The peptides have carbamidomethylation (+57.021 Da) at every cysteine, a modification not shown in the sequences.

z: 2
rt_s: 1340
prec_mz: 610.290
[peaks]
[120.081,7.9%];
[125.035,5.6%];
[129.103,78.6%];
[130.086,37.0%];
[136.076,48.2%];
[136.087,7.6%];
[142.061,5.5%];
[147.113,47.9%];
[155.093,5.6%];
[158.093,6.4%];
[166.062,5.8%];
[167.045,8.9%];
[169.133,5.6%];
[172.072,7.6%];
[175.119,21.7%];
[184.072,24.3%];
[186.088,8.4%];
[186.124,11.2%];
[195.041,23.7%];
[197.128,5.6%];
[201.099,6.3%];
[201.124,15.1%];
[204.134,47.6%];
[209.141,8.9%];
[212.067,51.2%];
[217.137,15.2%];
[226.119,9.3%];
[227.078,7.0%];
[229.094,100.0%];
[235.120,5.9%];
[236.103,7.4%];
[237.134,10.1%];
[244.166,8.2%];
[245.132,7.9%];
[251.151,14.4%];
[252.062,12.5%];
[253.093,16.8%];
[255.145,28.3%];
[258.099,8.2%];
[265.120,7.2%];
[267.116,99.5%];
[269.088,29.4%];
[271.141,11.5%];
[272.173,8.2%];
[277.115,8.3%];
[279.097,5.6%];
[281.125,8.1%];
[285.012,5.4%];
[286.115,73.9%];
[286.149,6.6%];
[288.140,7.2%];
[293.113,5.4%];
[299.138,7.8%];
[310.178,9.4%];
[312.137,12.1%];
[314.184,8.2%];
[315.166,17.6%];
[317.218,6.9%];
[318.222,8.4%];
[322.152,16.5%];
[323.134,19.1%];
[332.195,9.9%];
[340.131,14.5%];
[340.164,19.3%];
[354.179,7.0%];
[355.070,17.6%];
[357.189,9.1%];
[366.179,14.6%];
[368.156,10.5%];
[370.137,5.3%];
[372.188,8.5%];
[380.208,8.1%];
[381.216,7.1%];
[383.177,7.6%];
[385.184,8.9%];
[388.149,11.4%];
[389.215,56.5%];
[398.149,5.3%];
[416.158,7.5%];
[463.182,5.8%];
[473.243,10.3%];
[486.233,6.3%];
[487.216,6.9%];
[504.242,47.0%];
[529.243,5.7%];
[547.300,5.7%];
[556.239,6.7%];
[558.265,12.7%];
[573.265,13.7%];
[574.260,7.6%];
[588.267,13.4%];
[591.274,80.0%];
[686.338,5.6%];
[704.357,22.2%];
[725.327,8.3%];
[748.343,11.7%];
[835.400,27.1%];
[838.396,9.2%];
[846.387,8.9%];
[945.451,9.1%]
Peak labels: 147.11: y1 | 204.13: y2 | 332.20: y3 | 389.22: y4 | 504.24: y5 | 591.27: y6 | 704.36: y7 | 835.40: y8 | 229.09: b2 | 286.12: b3 | 385.18: b4 | 129.10: y1-H2O | 130.09: y1-NH3 | 186.12: y2-H2O | 314.18: y3-H2O | 315.17: y3-NH3 | 372.19: y4-NH3 | 487.22: y5-NH3 | 573.27: y6-H2O | 212.07: b2-NH3 | 269.09: b3-NH3 | 368.16: b4-NH3 | 201.10: a2 | 357.19: a4 | 158.09: int. GQ-CO | 172.07: int. NG | 186.09: int. GQ | 201.12: int. IS | 217.14: int. MI-CO | 245.13: int. MI | 271.14: int. NGV | 288.14: int. GVM | 388.15: int. SN[Deamidated]GQ
Likeliest peptide: NNGVMISN[Deamidated]GQGK
Reliability: almost certain, 99%
Modified residues: deamidation on N8; Formula: C48H82N16O19S; Calculated mass: 1218.5663 Da; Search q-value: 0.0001; Protein: Large ribosomal subunit assembly factor BipA (typA, B4EZC1); Protein positions: 484-495; Observed mass: 1218.565 Da

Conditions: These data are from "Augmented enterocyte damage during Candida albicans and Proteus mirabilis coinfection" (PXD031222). Species listed for the study: Candida albicans and Proteus mirabilis HI4320. The sample: strain: HI4320; medium: KBM cell culture medium; treatment: none (unconditioned medium); time: 5 h. Proteins were digested with trypsin. Measured on Q Exactive HF.